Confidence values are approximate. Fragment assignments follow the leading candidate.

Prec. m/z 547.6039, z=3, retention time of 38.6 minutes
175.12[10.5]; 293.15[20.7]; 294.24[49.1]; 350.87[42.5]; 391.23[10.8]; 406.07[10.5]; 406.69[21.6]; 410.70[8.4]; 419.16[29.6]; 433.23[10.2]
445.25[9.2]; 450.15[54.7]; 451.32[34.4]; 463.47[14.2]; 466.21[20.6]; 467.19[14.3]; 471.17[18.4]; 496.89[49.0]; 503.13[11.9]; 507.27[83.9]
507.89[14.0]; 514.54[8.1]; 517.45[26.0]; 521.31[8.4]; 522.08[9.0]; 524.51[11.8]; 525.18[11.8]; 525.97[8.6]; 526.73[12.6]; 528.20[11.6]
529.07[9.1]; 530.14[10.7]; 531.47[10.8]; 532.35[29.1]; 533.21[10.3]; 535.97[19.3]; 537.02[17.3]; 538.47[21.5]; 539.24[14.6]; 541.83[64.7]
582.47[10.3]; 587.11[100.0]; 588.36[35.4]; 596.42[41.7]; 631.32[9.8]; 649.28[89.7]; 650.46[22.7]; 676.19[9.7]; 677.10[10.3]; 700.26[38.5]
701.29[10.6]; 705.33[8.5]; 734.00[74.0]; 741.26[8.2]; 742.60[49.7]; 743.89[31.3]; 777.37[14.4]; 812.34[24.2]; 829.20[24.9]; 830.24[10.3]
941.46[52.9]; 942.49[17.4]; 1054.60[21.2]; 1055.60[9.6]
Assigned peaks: y1 at 175.12, y3 at 450.15, y4 at 587.11, y4^2 at 294.24, y5 at 700.26, y5^2 at 350.87, y6 at 829.20, y7^2 at 496.89, b4 at 649.28, b5 at 812.34, b6 at 941.46, b6^2 at 471.17, b7 at 1054.60, b7^2 at 528.20, b8^2 at 596.42, b9^2 at 676.19, b10^2 at 734.00, b2-18 at 445.25, b4-18 at 631.32, prec-18^3 at 541.83, b4 isotope at 650.46, y5 isotope at 701.29, y6 isotope at 830.24, b6 isotope at 942.49, b7 isotope at 1055.60
Peptide: (tmtpro)-ASSVYEIHC(cam)DR (confidence 99%)
Error: -3.1 ppm | Intensity explained: 55% | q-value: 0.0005 | From protein: Obscurin (OBSCN, Q5VST9) | Protein positions: 653-663 | Organism: Homo sapiens | Residues whose order the peaks leave open: A1-V4

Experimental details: Source species: Homo sapiens. Proteins were proteolysed with trypsin. These are CID spectra acquired on Orbitrap Fusion Lumos. Expect fragment mass errors of up to 0.5 m/z.